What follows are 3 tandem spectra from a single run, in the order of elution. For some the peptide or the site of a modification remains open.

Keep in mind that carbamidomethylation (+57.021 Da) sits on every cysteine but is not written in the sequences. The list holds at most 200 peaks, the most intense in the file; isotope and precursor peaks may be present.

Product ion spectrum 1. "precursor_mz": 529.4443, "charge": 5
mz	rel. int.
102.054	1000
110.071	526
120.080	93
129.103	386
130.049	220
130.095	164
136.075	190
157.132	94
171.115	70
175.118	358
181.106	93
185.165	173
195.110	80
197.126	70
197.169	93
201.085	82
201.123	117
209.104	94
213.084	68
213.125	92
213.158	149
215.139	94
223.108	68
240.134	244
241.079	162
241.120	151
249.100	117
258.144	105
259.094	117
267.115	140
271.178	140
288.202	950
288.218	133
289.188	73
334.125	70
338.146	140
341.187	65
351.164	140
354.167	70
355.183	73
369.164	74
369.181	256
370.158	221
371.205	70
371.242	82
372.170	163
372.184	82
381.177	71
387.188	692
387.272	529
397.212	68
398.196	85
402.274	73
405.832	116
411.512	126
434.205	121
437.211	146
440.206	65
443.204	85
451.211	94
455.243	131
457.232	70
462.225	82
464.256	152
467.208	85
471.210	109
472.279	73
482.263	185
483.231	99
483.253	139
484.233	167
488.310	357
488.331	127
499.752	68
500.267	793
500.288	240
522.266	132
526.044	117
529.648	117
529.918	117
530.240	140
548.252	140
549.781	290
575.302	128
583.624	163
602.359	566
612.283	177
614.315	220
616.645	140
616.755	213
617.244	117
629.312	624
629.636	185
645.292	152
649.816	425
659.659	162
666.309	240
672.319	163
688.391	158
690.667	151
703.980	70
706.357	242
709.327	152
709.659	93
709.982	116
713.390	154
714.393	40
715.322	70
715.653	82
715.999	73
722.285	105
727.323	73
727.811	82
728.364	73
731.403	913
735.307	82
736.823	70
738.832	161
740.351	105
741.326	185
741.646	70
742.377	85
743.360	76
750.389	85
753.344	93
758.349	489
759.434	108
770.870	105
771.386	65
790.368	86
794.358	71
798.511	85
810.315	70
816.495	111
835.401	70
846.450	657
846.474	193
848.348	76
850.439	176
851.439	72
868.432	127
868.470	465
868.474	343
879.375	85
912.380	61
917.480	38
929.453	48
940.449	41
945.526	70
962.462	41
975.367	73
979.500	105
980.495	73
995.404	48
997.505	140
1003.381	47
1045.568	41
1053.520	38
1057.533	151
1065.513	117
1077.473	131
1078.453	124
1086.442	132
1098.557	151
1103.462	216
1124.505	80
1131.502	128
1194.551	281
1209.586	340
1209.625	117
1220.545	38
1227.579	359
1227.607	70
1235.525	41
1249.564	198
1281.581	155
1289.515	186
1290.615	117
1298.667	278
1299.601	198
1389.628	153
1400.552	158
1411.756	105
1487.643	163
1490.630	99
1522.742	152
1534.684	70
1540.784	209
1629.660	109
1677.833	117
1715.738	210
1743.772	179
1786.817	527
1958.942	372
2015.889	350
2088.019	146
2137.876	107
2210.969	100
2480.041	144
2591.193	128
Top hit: KEELEEVAHELAETEHENTVLR plus a calcium ion in place of two protons (+37.947 Da), site not determined (very likely, 90%)
Labelled peaks: immonium E at 102.054, immonium H at 110.071, y1 at 175.118, internal-AH-CO at 181.106, internal-VL-CO at 185.165, internal-AE at 201.085, internal-TV at 201.123, internal-AH at 209.104, internal-VL at 213.158, b2-H2O at 240.134, internal-EE-H2O at 241.079, b2-NH3 at 241.120, b2 at 258.144, internal-EE at 259.094, y2-NH3 at 271.178, y2 at 288.202, internal-AHE at 338.146, b3-H2O at 369.181, b3-NH3 at 370.158, b3 at 387.188, y3 at 387.272, b10 3+ at 411.512, internal-VAHE at 437.211, b4-H2O at 482.263, b4-NH3 at 483.253, y4 at 488.310, b4 at 500.267, precursor-NH3 5+ at 526.044, y9 2+ at 549.781, y15 3+ at 583.624, y5 at 602.359, b5-NH3 at 612.283, y16 3+ at 616.645, b10 2+ at 616.755, b5 at 629.312, y11 2+ at 649.816, y17 3+ at 672.319, y12 2+ at 706.357, y6-H2O at 713.390, y6-H2O iso1 at 714.393, y18 3+ at 715.322, y18 3+ iso1 at 715.653, y6 at 731.403, y13 2+ at 770.870, y7-H2O at 850.439, y7-H2O iso1 at 851.439, y7 at 868.470, b15-H2O 2+ at 879.375, y8-H2O at 979.500, y8-H2O iso1 at 980.495, y8 at 997.505, b18 2+ at 1078.453, b9-NH3 at 1086.442, y9 at 1098.557, b9 at 1103.462, y10-H2O at 1209.586, y10 at 1227.579, y21-NH3 2+ at 1249.564, y11-NH3 at 1281.581, y13-H2O at 1522.742, y13 at 1540.784, b14-NH3 at 1629.660, y14 at 1677.833, b18-H2O at 2137.876

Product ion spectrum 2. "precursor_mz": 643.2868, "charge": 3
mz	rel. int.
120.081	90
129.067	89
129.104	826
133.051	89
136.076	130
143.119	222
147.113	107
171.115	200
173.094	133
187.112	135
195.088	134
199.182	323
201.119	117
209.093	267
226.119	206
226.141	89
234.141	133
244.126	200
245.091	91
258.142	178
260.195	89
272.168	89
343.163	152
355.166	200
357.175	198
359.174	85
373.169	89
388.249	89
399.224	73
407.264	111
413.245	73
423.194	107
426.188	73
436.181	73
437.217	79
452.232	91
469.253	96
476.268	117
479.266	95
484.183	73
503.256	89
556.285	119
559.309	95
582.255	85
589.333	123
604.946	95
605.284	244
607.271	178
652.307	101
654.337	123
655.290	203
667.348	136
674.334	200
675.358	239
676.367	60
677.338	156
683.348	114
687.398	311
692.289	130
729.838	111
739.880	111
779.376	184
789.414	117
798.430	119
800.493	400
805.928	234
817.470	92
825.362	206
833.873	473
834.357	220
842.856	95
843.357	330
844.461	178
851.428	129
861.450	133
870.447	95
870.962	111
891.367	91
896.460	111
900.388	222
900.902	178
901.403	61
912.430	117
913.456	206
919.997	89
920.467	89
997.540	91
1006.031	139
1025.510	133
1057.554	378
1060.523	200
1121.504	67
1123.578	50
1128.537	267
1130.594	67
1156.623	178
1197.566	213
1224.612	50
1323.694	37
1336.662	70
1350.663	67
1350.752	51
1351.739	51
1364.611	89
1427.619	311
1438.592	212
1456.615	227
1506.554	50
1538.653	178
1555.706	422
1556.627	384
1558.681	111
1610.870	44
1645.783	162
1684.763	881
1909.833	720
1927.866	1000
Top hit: none found

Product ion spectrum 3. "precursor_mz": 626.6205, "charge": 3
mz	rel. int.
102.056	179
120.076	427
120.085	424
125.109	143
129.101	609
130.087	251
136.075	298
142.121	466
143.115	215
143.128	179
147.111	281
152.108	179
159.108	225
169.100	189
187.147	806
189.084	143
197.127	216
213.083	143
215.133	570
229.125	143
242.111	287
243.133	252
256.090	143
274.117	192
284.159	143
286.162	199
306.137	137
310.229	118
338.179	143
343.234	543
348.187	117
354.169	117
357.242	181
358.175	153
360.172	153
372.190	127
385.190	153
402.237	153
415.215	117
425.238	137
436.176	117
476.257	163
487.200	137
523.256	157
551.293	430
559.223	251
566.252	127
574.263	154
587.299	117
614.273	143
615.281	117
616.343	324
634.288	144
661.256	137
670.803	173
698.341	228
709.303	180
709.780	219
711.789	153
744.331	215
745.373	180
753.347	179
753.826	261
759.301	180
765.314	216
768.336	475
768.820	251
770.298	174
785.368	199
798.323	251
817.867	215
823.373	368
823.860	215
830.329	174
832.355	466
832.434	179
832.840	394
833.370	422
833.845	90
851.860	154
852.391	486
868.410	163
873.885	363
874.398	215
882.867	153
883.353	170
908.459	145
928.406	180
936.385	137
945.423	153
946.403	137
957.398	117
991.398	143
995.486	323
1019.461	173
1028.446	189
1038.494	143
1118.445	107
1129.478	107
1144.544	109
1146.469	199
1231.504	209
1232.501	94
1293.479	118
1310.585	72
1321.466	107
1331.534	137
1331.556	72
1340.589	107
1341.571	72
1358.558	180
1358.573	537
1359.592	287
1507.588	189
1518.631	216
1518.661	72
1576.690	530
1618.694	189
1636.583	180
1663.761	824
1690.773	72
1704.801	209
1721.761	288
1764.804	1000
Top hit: LTSAFPDSLYECLPVK with a calcium ion in place of two protons (+37.947 Da); the site is not settled (very likely, 90%)
Labelled peaks: y1-H2O at 129.101, y1-NH3 at 130.087, immonium Y at 136.075, y1 at 147.111, a2 at 187.147, b2-H2O at 197.127, b3-H2O at 284.159, y3 at 343.234, y5 at 616.343, y11-H2O 2+ at 670.803, y12-H2O 2+ at 744.331, y6 at 745.373, y12 2+ at 753.347, b7 at 770.298, y14-H2O 2+ at 823.373, y14-NH3 2+ at 823.860, y14 2+ at 832.355, y15-H2O 2+ at 873.885, y15-NH3 2+ at 874.398, y7 at 908.459, y11-H2O at 1340.589, y11-NH3 at 1341.571, y11 at 1358.573, y13 at 1576.690, y14 at 1663.761, y15 at 1764.804

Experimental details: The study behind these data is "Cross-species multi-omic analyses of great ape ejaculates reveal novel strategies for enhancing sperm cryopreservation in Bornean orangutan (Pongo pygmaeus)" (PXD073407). The study's record names Pan troglodytes and Pongo pygmaeus. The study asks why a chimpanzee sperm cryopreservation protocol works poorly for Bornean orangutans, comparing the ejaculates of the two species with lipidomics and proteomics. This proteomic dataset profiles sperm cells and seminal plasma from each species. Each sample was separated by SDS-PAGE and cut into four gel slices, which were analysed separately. Conditions of this sample: material: sperm cells. The proteins underwent trypsin digestion. For these measurements the instrument was Orbitrap Fusion.